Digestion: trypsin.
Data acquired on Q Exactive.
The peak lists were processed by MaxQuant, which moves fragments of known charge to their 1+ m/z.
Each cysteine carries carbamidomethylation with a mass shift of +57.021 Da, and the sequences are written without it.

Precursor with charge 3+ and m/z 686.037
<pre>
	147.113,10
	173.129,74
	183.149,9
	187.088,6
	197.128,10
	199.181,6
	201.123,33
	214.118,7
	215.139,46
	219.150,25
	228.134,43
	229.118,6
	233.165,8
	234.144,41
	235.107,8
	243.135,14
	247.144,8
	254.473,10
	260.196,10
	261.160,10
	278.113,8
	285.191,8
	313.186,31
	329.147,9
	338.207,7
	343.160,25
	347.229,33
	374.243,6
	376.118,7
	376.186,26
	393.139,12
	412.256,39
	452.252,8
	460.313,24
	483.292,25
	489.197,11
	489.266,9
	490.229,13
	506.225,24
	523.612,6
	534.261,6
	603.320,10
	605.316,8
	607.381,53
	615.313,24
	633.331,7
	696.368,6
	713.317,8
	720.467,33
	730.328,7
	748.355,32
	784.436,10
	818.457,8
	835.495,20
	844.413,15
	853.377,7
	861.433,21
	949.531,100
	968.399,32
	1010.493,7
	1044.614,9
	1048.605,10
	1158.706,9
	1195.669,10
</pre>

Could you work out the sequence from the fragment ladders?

The precursor at m/z 686.037, charge 3+, has a neutral mass of 2055.089 Da.

y series, read from the C-terminus, beginning at water plus a proton (19.018):
y1 147.113: +128.095 = K
y2 234.144: +87.031 = S
y3 347.229: +113.085 = L/I
y4 460.313: +113.084 = L/I
y5 607.381: +147.068 = F
y6 720.467: +113.086 = L/I
y7 835.495: +115.028 = D
y8 949.531: +114.036 = N
y9 1048.605: +99.074 = V
y10 1195.669: +147.064 = F
Interval from the last y ion to the full peptide (MH+): 860.43 = a gap (residues unknown)

Start at 1.007 (a proton) and follow the b series from the N-terminus:
b2 243.135: +242.128 = a mass that would fit E + L/I, or K + N
b? 633.331: +390.196 = a gap (residues unknown)
b? 748.355: +115.024 = D
b? 861.433: +113.078 = L/I

Together the steps give [242.128 Da][390.196 Da]DLFVNDLFLLSK, with each open stretch written as its mass. Mass does not tell L from I, so L stands for either.

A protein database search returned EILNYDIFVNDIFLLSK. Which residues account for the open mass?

242.128 = EI (calculated 242.127)
390.196 = LNY (calculated 390.190)
Its calculated mass is 2055.093 Da, and the precursor gives 2055.089.

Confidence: 99%
Assigned peaks:
mz,ion
147.113,y1
173.129,int LS-CO
201.123,int LS
214.118,int VN
215.139,a2
219.150,int FV-CO
228.134,int LN
229.118,int DI
233.165,int IF-CO
234.144,y2
243.135,b2
247.144,int FV
261.160,int IF
278.113,int NY
329.147,int VND
338.207,b3-H2O
343.160,int NDI
347.229,y3
374.243,int IFL
376.186,int DIF
393.139,int NYD
452.252,b4-H2O
460.313,y4
490.229,int NDIF
506.225,int LNYD
607.381,y5
615.313,b5-H2O
633.331,b5
720.467,y6
748.355,b6
818.457,y7-NH3
835.495,y7
844.413,b7-NH3
861.433,b7
949.531,y8
1048.605,y9
1195.669,y10